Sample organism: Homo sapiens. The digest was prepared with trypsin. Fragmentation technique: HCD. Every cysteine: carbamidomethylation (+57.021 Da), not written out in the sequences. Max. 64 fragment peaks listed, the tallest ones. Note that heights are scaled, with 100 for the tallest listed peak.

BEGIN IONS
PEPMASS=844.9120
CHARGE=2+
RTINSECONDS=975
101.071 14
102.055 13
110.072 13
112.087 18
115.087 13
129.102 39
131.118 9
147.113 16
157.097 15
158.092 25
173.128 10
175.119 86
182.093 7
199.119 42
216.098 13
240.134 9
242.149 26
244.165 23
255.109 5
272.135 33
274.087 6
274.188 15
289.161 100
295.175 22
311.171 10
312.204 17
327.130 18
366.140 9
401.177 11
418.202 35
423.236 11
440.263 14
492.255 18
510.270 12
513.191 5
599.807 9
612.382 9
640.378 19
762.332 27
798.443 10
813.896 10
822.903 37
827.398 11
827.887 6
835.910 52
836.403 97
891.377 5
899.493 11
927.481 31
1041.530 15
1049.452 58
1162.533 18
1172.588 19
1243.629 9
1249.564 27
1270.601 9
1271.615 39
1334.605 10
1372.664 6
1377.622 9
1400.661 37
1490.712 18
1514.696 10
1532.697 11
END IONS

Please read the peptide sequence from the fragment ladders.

Precursor: m/z 844.9120; charge: 2+; neutral mass: 1687.809 Da.

Start at 19.018 (water plus a proton) and follow the y series from the C-terminus:
y1 175.119: +156.101 = R
y2 289.161: +114.042 = N
y3 418.202: +129.041 = E
y(n) 762.332: +344.130 = a gap, left open
y(n) 891.377: +129.045 = E
y(n) 1049.452: +158.075 = possibly A + S, or G + T
y(n) 1162.533: +113.081 = L/I
y(n) 1249.564: +87.031 = S
y(n) 1377.622: +128.058 = Q
y(n) 1490.712: +113.090 = L/I
Delta (MH+ - last y): 198.10 = possibly P + T

From a start of one proton (1.007), the b ions read from the N-terminal end:
b(n) 199.119: +198.112 = possibly P + T
b(n) 312.204: +113.085 = L/I
b(n) 440.263: +128.059 = Q
b(n) 640.378: +200.115 = possibly L/I + S, or T + V
b(n) 798.443: +158.065 = possibly A + S, or G + T
b(n) 927.481: +129.038 = E
b(n) 1041.530: +114.049 = N
b(n) 1271.615: +230.085 = possibly E + T
b(n) 1400.661: +129.046 = E
b(n) 1514.696: +114.035 = N
Delta mass, final b ion to full peptide (MH+ minus water): 156.11 = R

Partial sequence: [198.112 Da]LQSL[158.065 Da]EN[230.085 Da]ENR. Read L as L or I.

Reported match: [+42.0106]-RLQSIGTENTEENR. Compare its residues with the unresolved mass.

198.112 Da is [+42.0106]-R, whose residues add up to 198.112.
158.065 Da is GT, whose residues add up to 158.069.
230.085 Da is TE, whose residues add up to 230.090.
Whole peptide: calculated 1687.813 Da, measured 1687.809.

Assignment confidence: 99%
Peak annotations:
mz,ion
101.071,imm Q
102.055,imm E
112.087,imm R-NH3
158.092,y1-NH3
175.119,y1
199.119,b1
216.098,internal QS
242.149,internal LQ
272.135,y2-NH3
289.161,y2
295.175,b2-NH3
312.204,b2
401.177,y3-NH3
418.202,y3
423.236,b3-NH3
440.263,b3
510.270,b4-NH3
612.382,a5
640.378,b5
762.332,y6
798.443,b7
835.910,precursor-H2O 2+
836.403,precursor-NH3 2+
891.377,y7
899.493,a8
927.481,b8
1041.530,b9
1049.452,y9
1162.533,y10
1243.629,a11
1249.564,y11
1271.615,b11
1372.664,a12
1377.622,y12
1400.661,b12
1490.712,y13
1514.696,b13